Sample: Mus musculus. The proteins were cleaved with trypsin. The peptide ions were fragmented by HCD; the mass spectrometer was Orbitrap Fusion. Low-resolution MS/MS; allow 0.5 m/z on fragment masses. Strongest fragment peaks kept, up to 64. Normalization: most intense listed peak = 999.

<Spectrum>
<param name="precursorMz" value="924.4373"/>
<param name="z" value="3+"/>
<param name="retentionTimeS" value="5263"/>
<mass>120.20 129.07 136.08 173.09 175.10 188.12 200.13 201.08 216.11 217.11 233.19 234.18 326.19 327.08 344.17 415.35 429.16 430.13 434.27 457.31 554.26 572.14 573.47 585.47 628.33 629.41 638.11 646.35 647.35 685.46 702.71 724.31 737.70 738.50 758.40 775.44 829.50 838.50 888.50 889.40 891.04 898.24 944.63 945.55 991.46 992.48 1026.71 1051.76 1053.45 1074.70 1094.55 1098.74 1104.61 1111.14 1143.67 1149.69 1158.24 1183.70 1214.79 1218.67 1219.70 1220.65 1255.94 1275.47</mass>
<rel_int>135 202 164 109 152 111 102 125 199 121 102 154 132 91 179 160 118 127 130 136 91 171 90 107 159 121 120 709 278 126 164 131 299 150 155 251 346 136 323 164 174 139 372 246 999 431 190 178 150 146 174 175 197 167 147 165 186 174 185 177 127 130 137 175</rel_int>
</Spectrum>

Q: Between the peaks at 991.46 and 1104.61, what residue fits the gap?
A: The separation is 113.15, consistent with leucine or isoleucine (L/I) at residue mass 113.08.

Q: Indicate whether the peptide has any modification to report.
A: No modifications to list.

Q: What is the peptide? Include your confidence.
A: NTQLDLMSKEDFMNICIEPDTVSK (99%)

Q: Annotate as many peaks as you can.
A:
imm(F) 120.20
y1-H2O 129.07
a2 188.12
b2 216.11
y2 234.18
b3-H2O 326.19
b3 344.17
y4 434.27
b4 457.31
b5-H2O 554.26
y6-H2O 628.33
y6 646.35
y6 M+1 647.35
b6 685.46
y7-NH3 758.40
y7 775.44
y8 888.50
y8 M+1 889.40
b15(2+) 891.04
y9 991.46
y9 M+1 992.48
y10 1104.61
y20(2+) 1158.24
y21(2+) 1214.79
y11 1218.67
y11 M+1 1219.70
b11 1275.47

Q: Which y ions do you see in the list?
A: y2, y4, y6, y7, y8, y9, y10, y11, y20 and y21.

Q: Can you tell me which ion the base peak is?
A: The signal at m/z 991.46 is annotated y9: the last 9 residues (CIEPDTVSK), charge 1+.